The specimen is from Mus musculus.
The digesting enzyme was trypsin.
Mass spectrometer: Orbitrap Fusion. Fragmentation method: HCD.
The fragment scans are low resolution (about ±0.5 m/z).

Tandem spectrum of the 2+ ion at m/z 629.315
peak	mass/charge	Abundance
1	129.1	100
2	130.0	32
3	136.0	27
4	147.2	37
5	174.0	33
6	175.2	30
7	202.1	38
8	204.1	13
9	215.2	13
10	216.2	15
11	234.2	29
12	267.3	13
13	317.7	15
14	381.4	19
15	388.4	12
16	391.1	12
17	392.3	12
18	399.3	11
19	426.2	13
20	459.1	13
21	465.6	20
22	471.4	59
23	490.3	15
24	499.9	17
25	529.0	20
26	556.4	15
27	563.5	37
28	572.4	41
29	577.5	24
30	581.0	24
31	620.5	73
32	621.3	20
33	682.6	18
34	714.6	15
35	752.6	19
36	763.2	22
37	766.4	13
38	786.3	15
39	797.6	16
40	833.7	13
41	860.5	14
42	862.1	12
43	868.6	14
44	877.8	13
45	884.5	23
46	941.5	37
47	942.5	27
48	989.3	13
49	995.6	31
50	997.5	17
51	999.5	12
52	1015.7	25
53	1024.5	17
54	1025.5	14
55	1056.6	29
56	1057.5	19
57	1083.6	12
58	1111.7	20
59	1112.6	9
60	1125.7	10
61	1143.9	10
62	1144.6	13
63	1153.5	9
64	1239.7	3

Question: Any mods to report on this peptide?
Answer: No modification to report.

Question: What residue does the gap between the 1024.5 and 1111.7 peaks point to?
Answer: Here the gap is 87.2, a match for serine (S) with its residue mass of 87.0.

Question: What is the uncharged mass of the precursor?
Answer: M = (m/z − 1.00728) × 2 = 1256.615 Da.

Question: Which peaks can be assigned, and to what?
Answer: 147.2 (y1 +K), 234.2 (y2 +S), 797.6 (y6), 399.3 (y6²⁺), 884.5 (y7 +S), 941.5 (y8 +G), 471.4 (y8²⁺), 1056.6 (y9 +D), 529.0 (y9²⁺), 572.4 (y10²⁺ +S), 202.1 (b2 +NS), 1024.5 (b9), 1111.7 (b10 +S), 129.1 (y1-H2O), 216.2 (y2-H2O), 563.5 (y10-H2O²⁺), 860.5 (b8-NH3), 174.0 (a2), 1083.6 (a10), 620.5 (prec-H2O²⁺), 942.5 (y8 isotope), 1025.5 (b9 isotope), 1057.5 (y9 isotope), 1112.6 (b10 isotope)

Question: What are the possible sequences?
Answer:
1. NSDGSFRIFSK, very strong

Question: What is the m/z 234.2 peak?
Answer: The peak at m/z 234.2 belongs to y2, i.e. the last 2 residues (SK), charge 1+.

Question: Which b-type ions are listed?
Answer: b2, b9 and b10.